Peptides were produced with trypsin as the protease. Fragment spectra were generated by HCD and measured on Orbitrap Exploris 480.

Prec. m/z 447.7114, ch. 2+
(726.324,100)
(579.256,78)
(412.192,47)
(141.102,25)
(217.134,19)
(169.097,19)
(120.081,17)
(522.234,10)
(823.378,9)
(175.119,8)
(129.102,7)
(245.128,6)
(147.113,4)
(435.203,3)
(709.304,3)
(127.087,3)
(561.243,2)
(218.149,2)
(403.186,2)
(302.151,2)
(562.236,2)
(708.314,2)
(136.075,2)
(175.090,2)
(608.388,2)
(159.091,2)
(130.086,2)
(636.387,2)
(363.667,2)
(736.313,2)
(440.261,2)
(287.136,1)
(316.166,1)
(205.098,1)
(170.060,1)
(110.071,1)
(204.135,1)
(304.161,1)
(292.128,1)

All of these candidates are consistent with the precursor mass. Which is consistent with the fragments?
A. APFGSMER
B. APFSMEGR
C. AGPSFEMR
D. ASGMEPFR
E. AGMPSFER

A, namely APFGSMER. b and y ion matches: 11 for A, 8 for B, 4 for C, 3 for D and 4 for E.

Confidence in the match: 99%
Ions assigned:
120.08: imm F
141.10: a(2)
169.10: b(2)
175.12: y(1)
205.10: int. FG
217.13: int. PF-CO
245.13: int. PF
287.14: y(2)-NH3
292.13: int. FGS
302.15: int. PFG
304.16: y(2)
316.17: b(3)
363.67: y(6) 2+
403.19: y(7)-H2O 2+
412.19: y(7) 2+
435.20: y(3)
522.23: y(4)
561.24: y(5)-H2O
579.26: y(5)
708.31: y(6)-H2O
709.30: y(6)-NH3
726.32: y(6)
823.38: y(7)